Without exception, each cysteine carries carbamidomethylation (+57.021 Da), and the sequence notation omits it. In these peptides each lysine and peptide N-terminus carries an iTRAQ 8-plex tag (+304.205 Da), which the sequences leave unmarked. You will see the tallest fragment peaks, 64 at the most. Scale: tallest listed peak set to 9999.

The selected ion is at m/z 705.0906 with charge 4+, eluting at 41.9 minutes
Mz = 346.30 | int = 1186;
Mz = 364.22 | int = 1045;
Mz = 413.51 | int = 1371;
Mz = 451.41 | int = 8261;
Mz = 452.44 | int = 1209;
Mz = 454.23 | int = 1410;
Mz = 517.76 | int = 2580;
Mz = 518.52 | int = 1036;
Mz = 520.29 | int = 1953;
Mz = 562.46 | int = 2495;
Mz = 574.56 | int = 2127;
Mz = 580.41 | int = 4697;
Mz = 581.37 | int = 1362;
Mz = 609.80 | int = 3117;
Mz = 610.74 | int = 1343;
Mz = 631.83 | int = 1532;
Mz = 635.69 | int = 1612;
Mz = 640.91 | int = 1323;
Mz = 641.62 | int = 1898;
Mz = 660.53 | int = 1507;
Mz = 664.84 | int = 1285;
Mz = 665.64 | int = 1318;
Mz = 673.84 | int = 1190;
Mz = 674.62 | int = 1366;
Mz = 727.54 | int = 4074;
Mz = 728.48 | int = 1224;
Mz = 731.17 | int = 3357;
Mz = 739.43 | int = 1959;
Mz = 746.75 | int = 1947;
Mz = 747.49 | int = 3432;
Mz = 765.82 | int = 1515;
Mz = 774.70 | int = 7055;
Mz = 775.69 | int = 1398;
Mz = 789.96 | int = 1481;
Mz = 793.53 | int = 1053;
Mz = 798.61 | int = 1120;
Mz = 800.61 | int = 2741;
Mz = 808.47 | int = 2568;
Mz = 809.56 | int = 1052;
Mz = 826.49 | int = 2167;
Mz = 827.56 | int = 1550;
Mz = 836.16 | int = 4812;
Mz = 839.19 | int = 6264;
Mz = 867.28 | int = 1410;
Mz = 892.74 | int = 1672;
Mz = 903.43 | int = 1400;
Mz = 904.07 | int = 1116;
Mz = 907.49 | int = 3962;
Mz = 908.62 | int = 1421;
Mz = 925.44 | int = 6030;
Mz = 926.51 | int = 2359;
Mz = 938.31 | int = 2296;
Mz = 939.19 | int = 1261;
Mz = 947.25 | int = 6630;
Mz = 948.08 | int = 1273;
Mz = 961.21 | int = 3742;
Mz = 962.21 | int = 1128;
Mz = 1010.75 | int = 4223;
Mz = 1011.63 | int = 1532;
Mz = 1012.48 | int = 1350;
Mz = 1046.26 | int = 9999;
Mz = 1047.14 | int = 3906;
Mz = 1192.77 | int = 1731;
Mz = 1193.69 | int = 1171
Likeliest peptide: DM[Oxidation]GDSVSEESNQALHVAM[Oxidation]EK (99%)
Modified residues: oxidation on M2 and oxidation on M18
Calculated mass: 2816.3418 Da
Precursor mass error: -3.0 ppm
Bonds covered: 14 of 19
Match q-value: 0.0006
Residues whose order the peaks leave open: D1-D4, S7-E8, N11-Q12
Matched peaks: 451.41 y1 | 580.41 y2 | 727.54 y3 | 798.61 y4 | 574.56 y7(2+) | 731.17 y10(2+) | 774.70 y11(2+) | 839.19 y12(2+) | 947.25 y14(2+) | 739.43 b4 | 826.49 b5 | 925.44 b6 | 800.61 b12(2+) | 836.16 b13(2+) | 892.74 b14(2+) | 961.21 b15(2+) | 1010.75 b16(2+) | 1046.26 b17(2+) | 562.46 y2-H2O | 808.47 b5-H2O | 907.49 b6-H2O | 452.44 y1 M+1 | 581.37 y2 M+1 | 728.48 y3 M+1 | 809.56 b5-H2O M+1 | 908.62 b6-H2O M+1 | 926.51 b6 M+1

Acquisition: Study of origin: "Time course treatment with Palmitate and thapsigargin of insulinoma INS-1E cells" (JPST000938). Sample: Rattus rattus. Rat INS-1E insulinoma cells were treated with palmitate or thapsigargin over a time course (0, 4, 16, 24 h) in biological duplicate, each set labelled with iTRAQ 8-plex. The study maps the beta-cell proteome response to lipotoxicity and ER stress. Cleavage enzyme: trypsin. The mass spectrometer used was LTQ Orbitrap Velos, with CID as the fragmentation method. MS2 resolution: low (0.5 m/z tolerance).